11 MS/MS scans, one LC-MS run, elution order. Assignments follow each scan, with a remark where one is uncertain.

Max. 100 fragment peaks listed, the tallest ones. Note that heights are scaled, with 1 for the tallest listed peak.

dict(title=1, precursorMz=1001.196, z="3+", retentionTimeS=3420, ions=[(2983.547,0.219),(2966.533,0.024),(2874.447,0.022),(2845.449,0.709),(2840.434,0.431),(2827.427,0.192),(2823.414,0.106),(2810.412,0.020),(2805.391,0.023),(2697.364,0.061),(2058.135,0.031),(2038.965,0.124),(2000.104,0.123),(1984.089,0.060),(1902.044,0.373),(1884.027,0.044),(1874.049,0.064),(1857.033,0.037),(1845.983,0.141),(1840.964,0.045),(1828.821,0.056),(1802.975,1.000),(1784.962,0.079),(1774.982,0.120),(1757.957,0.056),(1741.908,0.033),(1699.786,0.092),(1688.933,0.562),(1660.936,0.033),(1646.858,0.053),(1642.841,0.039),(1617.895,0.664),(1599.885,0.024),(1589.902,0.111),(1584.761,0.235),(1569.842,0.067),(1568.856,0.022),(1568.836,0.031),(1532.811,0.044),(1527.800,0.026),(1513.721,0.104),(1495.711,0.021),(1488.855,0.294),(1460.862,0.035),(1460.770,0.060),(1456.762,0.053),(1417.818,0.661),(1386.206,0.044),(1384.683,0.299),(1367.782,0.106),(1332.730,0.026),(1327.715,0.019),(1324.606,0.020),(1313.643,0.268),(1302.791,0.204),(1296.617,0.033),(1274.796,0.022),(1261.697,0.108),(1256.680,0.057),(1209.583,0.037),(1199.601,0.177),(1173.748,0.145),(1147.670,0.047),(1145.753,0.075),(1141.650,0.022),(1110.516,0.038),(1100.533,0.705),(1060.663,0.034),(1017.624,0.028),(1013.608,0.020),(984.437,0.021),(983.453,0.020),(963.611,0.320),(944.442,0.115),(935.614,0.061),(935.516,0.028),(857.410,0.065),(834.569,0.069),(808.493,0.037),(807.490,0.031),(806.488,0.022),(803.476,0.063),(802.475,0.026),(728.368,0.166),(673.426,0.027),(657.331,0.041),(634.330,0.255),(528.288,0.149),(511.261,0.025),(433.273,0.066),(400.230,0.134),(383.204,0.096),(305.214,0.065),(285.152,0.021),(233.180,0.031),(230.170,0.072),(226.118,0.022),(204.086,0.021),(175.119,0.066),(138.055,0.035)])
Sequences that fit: {"[TMTpro]-PK[TMTpro]EPLEDAEANVVGSEAEQPQR": "very strong, 99%"}
Organism: Rattus norvegicus
Fragment annotation: 175.119 is y1, 400.230 is y3, 528.288 is y4, 657.331 is y5, 728.368 is y6, 857.410 is y7, 944.442 is y8, 1100.533 is y10, 1199.601 is y11, 1313.643 is y12, 1384.683 is y13, 1513.721 is y14, 1584.761 is y15, 1699.786 is y16, 1828.821 is y17, 2038.965 is y19, 834.569 is b2, 963.611 is b3, 1060.663 is b4, 1173.748 is b5, 1302.791 is b6, 1417.818 is b7, 1488.855 is b8, 1617.895 is b9, 1688.933 is b10, 1802.975 is b11, 1902.044 is b12, 2058.135 is b14, 383.204 is y3-NH3, 511.261 is y4-NH3, 983.453 is y9-H2O, 984.437 is y9-NH3, 1296.617 is y12-NH3, 1495.711 is y14-H2O, 1599.885 is b9-H2O, 1784.962 is b11-H2O, 1884.027 is b12-H2O, 1984.089 is b13-NH3, 2810.412 is b21-NH3, 935.614 is a3, 1145.753 is a5, 1274.796 is a6, 1460.862 is a8, 1589.902 is a9, 1660.936 is a10, 1774.982 is a11, 1874.049 is a12, 226.118 is QP internal, 305.214 is whole tag

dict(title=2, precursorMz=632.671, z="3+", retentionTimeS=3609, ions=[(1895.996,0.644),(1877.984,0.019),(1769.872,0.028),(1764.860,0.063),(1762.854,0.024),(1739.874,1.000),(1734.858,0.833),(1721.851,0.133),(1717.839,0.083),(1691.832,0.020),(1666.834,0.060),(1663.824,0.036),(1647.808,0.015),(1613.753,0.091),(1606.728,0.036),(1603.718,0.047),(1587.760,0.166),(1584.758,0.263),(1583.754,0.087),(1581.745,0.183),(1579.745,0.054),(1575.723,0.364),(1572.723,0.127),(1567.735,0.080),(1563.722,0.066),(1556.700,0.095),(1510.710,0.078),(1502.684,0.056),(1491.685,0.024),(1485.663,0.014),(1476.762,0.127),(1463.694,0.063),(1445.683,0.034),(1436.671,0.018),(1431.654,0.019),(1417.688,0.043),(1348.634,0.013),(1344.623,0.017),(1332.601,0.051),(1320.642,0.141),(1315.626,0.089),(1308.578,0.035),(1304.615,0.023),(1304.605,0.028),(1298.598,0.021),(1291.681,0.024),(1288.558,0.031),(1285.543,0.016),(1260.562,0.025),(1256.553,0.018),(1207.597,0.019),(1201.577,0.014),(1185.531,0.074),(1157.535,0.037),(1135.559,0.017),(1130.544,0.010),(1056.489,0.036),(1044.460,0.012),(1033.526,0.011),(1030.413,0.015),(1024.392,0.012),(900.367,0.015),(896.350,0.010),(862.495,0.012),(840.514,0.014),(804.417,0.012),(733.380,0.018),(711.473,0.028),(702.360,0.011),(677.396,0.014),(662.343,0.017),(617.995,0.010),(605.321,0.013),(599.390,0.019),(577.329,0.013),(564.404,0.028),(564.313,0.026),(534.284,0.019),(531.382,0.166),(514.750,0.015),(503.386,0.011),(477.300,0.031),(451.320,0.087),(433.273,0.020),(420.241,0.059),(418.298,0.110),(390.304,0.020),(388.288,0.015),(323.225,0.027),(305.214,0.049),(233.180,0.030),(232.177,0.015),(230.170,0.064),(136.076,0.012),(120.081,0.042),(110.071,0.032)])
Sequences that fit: {"[TMTpro]-DNAGAATEEFIK[TMTpro] with a sodium ion in place of a proton (+21.982 Da); the site is not settled": "weak, 40%", "something else": "weak, 60%"}
Fragment annotation: 451.320 is y1, 564.404 is y2, 711.473 is y3, 840.514 is y4, 1291.681 is y9, 1476.762 is y11, 420.241 is b1, 534.284 is b2, 605.321 is b3, 662.343 is b4, 733.380 is b5, 804.417 is b6, 1056.489 is b8, 1185.531 is b9, 1332.601 is b10, 1445.683 is b11, 577.329 is a3, 1157.535 is a9, 1304.605 is a10, 1417.688 is a11, 1895.996 is precursor, 120.081 is imm(F), 305.214 is whole tag

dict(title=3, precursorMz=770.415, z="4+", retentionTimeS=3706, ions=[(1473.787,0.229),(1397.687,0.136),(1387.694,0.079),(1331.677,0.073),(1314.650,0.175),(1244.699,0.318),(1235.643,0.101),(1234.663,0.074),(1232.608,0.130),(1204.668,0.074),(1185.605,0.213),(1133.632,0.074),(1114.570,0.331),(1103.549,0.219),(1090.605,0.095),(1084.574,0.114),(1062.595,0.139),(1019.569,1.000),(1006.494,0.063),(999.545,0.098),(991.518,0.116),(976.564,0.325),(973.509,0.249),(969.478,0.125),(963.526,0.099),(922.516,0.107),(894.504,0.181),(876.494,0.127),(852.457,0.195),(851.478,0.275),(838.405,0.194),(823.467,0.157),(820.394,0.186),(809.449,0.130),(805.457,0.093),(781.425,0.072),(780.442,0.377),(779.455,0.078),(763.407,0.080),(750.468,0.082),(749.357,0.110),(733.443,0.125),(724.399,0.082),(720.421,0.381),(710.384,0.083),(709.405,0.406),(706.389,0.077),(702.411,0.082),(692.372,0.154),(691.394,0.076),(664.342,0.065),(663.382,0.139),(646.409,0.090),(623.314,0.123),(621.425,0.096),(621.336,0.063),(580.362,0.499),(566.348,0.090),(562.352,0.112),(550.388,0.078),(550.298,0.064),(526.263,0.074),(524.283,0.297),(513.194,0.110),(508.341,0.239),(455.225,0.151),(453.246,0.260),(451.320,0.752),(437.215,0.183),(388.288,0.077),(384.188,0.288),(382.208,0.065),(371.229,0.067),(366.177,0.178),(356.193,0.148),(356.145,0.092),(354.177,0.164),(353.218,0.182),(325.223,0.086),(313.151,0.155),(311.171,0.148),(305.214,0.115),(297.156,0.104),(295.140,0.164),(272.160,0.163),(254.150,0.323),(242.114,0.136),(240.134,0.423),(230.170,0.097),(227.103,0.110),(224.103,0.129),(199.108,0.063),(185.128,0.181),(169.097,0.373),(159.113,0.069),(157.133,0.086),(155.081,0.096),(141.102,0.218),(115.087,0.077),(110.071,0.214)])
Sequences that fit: {"LASVPAGGAVAVSAAPGSAAPAAGSAPAAAEEK[TMTpro]": "very strong, 99%"}
Fragment annotation: 451.320 is y1, 580.362 is y2, 709.405 is y3, 780.442 is y4, 851.478 is y5, 922.516 is y6, 1019.569 is y7, 1090.605 is y8, 1234.663 is y10, 1473.787 is y13, 185.128 is b2, 272.160 is b3, 371.229 is b4, 724.399 is b9, 823.467 is b10, 894.504 is b11, 562.352 is y2-H2O, 691.394 is y3-H2O, 692.372 is y3-NH3, 382.208 is y4-NH3++, 453.246 is y6-NH3++, 991.518 is y20-NH3++, 254.150 is b3-H2O, 353.218 is b4-H2O, 706.389 is b9-H2O, 805.457 is b10-H2O, 876.494 is b11-H2O, 1062.595 is b13-H2O, 1133.632 is b14-H2O, 1204.668 is b15-H2O, 157.133 is a2, 141.102 is PA-CO internal, 155.081 is PG internal, 169.097 is PA internal, 224.103 is PGS-H2O internal, 240.134 is AAP internal, 242.114 is PGS internal, 297.156 is AAPG internal, 311.171 is AAPA internal, 313.151 is APGS internal, 354.177 is PAGGA internal, 384.188 is PGSAA internal, 455.225 is PAAGSA internal, 305.214 is whole tag

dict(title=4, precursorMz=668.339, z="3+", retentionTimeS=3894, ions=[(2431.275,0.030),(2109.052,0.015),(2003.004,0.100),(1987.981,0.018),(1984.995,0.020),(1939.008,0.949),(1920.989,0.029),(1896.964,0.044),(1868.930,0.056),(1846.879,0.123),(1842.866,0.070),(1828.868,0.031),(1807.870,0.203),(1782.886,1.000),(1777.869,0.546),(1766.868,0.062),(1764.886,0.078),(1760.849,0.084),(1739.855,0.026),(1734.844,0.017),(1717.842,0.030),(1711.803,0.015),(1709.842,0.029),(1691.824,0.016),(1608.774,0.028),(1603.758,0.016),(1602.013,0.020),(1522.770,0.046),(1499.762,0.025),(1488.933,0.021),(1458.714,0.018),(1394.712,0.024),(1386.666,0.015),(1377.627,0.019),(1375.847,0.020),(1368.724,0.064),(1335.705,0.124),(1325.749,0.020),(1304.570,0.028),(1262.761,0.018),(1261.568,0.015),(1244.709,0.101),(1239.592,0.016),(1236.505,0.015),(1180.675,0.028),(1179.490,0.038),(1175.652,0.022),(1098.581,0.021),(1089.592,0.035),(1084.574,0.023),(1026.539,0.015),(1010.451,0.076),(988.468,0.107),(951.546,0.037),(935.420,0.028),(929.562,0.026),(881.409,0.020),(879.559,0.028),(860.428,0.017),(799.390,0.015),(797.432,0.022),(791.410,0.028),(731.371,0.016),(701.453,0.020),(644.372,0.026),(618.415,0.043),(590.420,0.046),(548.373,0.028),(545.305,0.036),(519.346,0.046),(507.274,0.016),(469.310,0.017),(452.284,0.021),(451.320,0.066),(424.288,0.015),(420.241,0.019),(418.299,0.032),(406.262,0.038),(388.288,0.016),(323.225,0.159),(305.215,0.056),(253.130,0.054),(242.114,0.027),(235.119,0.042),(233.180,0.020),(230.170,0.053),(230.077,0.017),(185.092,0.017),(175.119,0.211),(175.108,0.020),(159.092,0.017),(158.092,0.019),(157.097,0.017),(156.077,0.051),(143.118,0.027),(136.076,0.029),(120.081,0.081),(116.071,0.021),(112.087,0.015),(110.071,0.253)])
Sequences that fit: {"[TMTpro]-TLVM[Oxidation]LDEQGEQLER with a sodium ion in place of a proton (+21.982 Da) (unlocalised)": "weak, 40%", "something else": "weak, 60%"}
Fragment annotation: 175.119 is y1, 545.305 is y4, 731.371 is y6, 988.468 is y8, 406.262 is b1, 519.346 is b2, 618.415 is b3, 1458.714 is b10, 158.092 is y1-NH3, 701.453 is b4-CH4SO, 951.546 is b6-CH4SO, 1394.712 is b10-CH4SO, 1522.770 is b11-CH4SO, 1764.886 is b13-CH4SO, 590.420 is a3, 2003.004 is precursor, 112.087 is imm(R-NH3), 305.215 is whole tag

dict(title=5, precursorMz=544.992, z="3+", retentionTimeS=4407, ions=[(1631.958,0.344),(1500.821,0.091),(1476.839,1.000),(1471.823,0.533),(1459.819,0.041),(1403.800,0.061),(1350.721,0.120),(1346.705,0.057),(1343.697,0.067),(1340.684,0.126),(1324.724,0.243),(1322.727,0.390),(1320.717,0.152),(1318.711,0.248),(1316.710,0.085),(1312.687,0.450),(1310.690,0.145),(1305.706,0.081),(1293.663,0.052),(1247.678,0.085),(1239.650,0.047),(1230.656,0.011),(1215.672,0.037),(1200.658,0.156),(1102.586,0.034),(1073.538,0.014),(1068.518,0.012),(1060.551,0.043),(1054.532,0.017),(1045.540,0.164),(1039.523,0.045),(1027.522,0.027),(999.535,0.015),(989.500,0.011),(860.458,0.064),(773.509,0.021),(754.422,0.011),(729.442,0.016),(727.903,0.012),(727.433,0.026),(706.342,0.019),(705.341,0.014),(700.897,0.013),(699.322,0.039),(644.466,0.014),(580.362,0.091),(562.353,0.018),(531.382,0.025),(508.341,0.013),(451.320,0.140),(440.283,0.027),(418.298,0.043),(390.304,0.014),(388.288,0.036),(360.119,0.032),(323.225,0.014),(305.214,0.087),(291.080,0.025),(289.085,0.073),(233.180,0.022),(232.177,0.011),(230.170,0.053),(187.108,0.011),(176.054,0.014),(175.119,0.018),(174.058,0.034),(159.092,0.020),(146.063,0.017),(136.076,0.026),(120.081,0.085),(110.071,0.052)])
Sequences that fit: unidentified

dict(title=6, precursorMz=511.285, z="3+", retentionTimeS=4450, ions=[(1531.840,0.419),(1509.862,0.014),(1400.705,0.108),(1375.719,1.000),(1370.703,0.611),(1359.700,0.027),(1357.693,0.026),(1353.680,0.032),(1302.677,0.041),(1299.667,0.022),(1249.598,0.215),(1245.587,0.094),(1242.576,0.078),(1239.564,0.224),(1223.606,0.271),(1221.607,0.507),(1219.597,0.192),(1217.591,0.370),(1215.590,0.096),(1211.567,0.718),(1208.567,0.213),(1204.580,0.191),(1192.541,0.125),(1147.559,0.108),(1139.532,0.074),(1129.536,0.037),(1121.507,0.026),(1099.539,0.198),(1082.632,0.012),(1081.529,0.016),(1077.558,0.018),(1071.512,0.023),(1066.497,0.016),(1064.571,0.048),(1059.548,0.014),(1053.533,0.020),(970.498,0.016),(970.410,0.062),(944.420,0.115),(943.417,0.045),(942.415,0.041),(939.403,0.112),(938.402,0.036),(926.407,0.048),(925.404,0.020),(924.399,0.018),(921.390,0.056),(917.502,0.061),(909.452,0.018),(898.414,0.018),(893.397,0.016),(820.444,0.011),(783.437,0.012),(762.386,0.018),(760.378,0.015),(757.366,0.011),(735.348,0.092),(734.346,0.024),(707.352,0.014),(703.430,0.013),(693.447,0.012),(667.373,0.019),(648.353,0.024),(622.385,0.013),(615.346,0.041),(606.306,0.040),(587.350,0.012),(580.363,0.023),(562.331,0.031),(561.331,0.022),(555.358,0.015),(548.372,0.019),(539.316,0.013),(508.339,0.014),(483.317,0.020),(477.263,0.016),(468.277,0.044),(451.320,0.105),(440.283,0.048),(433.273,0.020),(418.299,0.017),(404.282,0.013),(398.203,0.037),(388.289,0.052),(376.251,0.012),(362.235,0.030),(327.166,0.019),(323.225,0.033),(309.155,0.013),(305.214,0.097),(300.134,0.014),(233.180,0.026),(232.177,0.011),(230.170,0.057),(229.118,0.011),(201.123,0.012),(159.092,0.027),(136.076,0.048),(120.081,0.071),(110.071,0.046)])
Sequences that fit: {"[TMTpro]-YFPAFEK[TMTpro], carrying a sodium ion in place of a proton (+21.982 Da) at an undetermined site": "weak, 40%", "something else": "weak, 60%"}
Fragment annotation: 451.320 is y1, 820.444 is y4, 917.502 is y5, 1064.571 is y6, 468.277 is b1, 615.346 is b2, 783.437 is b4, 1081.529 is b6, 440.283 is a1, 587.350 is a2, 1053.533 is a6, 1531.840 is precursor, 120.081 is imm(F), 136.076 is imm(Y), 305.214 is whole tag

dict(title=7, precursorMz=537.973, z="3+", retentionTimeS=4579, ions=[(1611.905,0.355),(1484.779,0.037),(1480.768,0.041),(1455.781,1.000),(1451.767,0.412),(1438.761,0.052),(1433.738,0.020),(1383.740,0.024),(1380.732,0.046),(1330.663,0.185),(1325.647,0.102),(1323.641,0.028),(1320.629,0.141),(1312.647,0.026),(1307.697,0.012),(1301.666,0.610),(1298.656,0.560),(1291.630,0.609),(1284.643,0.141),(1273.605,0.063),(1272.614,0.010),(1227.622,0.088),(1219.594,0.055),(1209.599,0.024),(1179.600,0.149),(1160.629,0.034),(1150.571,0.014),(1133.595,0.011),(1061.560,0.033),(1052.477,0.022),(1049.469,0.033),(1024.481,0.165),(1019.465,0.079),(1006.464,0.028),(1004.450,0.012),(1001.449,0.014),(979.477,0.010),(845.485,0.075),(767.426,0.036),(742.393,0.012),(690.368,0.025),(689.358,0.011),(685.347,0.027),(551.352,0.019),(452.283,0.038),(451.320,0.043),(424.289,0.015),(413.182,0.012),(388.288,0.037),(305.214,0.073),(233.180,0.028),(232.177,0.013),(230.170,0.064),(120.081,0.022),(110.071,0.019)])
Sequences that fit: no reliable match

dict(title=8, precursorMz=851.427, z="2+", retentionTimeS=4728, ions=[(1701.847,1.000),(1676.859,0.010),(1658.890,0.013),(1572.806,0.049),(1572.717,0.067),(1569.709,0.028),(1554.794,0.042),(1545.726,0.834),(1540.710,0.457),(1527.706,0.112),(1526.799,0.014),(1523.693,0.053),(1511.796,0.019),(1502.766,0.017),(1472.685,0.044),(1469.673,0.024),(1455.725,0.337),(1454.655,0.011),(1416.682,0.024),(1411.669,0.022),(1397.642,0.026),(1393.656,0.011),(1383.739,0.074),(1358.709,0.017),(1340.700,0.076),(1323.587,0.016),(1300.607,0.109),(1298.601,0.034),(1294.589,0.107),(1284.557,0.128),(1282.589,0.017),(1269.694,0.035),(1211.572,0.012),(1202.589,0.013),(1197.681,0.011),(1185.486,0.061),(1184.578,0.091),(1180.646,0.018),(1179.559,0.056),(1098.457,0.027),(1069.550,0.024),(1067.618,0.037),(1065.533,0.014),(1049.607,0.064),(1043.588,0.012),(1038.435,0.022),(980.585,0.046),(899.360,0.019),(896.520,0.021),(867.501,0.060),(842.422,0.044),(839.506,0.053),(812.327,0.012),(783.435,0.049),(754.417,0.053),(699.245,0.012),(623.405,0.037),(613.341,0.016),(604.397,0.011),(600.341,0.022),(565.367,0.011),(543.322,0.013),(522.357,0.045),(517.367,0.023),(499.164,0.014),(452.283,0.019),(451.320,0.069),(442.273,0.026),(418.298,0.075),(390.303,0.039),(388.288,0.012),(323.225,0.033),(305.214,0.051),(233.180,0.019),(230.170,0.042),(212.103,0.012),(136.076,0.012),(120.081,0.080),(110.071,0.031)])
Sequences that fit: {"[TMTpro]-IVSAQSLAEDDVE plus a sodium ion in place of a proton (+21.982 Da), site not determined": "strong, 90%"}
Organism: Rattus norvegicus
Fragment annotation: 499.164 is y4, 699.245 is y6, 812.327 is y7, 899.360 is y8, 1098.457 is y10, 1185.486 is y11, 1284.557 is y12, 418.298 is b1, 517.367 is b2, 604.397 is b3, 1340.700 is b10, 1455.725 is b11, 1554.794 is b12, 390.303 is a1, 1526.799 is a12, 842.422 is precursor-H2O++, 1701.847 is precursor, 305.214 is whole tag

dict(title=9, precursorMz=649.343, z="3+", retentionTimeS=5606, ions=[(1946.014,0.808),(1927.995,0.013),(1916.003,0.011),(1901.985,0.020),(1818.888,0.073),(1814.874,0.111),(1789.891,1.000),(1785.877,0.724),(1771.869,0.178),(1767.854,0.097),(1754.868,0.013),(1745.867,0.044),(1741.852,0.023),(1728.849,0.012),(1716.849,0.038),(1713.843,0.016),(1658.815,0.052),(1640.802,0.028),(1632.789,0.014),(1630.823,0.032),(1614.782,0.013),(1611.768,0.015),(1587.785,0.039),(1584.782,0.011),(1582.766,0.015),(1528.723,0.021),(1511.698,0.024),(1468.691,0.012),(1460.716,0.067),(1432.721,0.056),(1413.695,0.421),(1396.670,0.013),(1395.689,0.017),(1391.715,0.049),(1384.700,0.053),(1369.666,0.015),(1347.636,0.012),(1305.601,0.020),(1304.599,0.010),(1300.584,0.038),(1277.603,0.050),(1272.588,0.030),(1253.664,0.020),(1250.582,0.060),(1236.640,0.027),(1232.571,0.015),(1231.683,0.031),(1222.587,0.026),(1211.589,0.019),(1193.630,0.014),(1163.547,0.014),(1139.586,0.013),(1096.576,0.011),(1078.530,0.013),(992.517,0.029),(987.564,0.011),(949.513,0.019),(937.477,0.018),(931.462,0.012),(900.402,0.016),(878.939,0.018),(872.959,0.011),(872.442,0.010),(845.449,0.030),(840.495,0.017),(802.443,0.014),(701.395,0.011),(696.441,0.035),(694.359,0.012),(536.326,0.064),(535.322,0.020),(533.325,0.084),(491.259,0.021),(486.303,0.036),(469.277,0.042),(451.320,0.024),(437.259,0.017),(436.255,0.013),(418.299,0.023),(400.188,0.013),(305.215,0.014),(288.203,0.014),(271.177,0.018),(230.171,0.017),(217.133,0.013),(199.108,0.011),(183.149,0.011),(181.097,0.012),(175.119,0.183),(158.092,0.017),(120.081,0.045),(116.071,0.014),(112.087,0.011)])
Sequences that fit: {"[TMTpro]-LDC[Carbamidomethyl]PFFGSPIPTLR + a sodium ion in place of a proton (+21.982 Da) (site open)": "strong, 90%"}
Organism: Rattus norvegicus
Fragment annotation: 175.119 is y1, 288.203 is y2, 486.303 is y4, 696.441 is y6, 840.495 is y8, 987.564 is y9, 1231.683 is y11, 1391.715 is y12, 1528.723 is y13, 418.299 is b1, 1163.547 is b7, 1250.582 is b8, 1347.636 is b9, 1460.716 is b10, 1658.815 is b12, 158.092 is y1-NH3, 271.177 is y2-NH3, 469.277 is y4-NH3, 1511.698 is y13-NH3, 1232.571 is b8-H2O, 1640.802 is b12-H2O, 1222.587 is a8, 1432.721 is a10, 1630.823 is a12, 1946.014 is precursor, 112.087 is imm(R-NH3), 120.081 is imm(F), 305.215 is whole tag

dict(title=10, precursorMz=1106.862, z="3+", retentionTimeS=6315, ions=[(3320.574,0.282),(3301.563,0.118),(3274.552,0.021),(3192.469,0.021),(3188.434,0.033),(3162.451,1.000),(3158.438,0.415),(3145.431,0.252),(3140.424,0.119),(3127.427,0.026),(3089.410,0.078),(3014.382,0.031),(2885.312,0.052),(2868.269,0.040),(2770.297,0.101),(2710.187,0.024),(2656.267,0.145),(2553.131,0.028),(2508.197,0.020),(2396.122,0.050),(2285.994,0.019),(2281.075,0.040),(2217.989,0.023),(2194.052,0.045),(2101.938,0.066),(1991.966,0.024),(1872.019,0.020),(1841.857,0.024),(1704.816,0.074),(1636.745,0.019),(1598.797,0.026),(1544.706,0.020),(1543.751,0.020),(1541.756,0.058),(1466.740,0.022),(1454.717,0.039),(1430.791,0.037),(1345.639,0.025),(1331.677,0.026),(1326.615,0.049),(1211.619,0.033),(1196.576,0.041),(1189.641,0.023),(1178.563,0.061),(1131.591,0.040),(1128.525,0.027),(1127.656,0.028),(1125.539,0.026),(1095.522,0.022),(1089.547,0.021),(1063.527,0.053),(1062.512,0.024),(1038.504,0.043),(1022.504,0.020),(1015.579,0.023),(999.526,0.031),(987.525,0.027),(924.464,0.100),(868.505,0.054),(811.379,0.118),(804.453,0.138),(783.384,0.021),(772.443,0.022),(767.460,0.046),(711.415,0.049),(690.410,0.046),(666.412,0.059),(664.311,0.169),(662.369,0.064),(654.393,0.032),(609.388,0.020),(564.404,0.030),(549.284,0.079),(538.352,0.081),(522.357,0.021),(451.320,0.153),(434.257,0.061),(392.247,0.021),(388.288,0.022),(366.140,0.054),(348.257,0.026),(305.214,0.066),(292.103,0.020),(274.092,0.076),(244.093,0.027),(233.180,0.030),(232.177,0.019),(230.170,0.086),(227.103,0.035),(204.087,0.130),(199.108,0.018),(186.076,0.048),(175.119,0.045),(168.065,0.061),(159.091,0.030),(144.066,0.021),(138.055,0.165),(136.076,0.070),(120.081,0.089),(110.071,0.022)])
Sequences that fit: none found

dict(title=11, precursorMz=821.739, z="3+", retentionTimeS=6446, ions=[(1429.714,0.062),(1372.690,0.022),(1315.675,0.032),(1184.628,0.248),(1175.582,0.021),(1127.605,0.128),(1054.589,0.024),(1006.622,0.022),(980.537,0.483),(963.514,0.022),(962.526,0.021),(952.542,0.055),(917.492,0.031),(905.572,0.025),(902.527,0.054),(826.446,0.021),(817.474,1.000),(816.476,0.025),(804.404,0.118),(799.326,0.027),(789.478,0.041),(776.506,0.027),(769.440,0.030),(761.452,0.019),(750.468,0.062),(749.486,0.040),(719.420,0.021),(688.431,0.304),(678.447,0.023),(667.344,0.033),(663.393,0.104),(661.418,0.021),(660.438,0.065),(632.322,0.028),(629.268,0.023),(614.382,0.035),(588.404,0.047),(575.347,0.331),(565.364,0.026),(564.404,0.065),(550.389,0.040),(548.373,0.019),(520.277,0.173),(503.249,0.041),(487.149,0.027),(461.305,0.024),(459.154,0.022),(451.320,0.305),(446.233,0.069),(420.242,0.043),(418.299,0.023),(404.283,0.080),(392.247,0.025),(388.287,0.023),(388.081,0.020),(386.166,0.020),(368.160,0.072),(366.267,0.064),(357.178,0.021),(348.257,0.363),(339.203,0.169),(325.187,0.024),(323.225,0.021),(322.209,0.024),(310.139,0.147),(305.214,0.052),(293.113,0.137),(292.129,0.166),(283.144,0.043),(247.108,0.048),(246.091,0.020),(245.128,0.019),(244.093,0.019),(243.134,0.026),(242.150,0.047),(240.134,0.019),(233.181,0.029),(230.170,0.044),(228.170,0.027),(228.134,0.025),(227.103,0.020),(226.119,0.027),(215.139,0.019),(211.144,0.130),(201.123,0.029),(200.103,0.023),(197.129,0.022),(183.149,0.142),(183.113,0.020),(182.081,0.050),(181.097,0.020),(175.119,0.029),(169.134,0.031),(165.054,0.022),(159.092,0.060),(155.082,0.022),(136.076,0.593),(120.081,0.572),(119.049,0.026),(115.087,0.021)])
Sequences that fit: {"[TMTpro]-VGNIEYFGMGGFYGFPLQY": "very strong, 99%"}
Organism: Rattus norvegicus | Termini: one end was not made by the enzyme
Fragment annotation: 182.081 is y1, 310.139 is y2, 520.277 is y4, 667.344 is y5, 404.283 is b1, 461.305 is b2, 575.347 is b3, 688.431 is b4, 817.474 is b5, 980.537 is b6, 1127.605 is b7, 1184.628 is b8, 1315.675 is b9, 1372.690 is b10, 1429.714 is b11, 292.129 is y2-H2O, 293.113 is y2-NH3, 503.249 is y4-NH3, 962.526 is b6-H2O, 963.514 is b6-NH3, 660.438 is a4, 789.478 is a5, 952.542 is a6, 183.149 is PL-CO internal, 211.144 is PL internal, 215.139 is IE-CO internal, 228.134 is NI internal, 242.150 is LQ internal, 243.134 is IE internal, 245.128 is FP internal, 246.091 is GMG internal, 339.203 is PLQ internal, 357.178 is NIE internal, 368.160 is YFG internal, 120.081 is imm(F), 136.076 is imm(Y), 305.214 is whole tag

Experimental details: Sampled organism(s): Rattus norvegicus. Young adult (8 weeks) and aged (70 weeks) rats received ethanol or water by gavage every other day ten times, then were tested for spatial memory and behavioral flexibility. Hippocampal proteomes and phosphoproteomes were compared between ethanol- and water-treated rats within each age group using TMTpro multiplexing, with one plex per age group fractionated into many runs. Sample conditions: material: hippocampus; time: young adult (8 weeks old at start); tmt mix: ethanol gavage and water gavage rats; fraction: 15. Proteins were proteolysed with trypsin. The instrument was Q Exactive HF.